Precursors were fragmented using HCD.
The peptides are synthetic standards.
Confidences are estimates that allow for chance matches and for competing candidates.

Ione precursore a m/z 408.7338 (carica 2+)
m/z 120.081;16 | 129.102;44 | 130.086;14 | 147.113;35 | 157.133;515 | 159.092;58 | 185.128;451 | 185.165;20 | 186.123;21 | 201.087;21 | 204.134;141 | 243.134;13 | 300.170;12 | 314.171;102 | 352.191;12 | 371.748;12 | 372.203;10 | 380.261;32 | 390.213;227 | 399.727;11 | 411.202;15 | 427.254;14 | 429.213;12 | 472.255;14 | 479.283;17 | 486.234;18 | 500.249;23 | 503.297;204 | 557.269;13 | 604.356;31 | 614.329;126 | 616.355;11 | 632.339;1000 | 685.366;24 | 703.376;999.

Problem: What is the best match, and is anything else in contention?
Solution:
* LAELWGK (99%)

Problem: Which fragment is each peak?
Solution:
632.339	y5
703.376	y6
157.133	a2
185.128	b2
390.213	y3
503.297	y4
204.134	y2
614.329	y5-H2O
314.171	b3
159.092	imm. W
129.102	y1-H2O
147.113	y1
685.366	y6-H2O
500.249	int. AELW
201.087	int. AE
186.123	y2-H2O
486.234	int. ELWG
411.202	int. ELW-H2O
427.254	b4
130.086	y1-NH3
243.134	int. EL
300.170	int. LW
429.213	int. ELW
352.191	y6++
399.727	precursor-H2O++
372.203	y3-H2O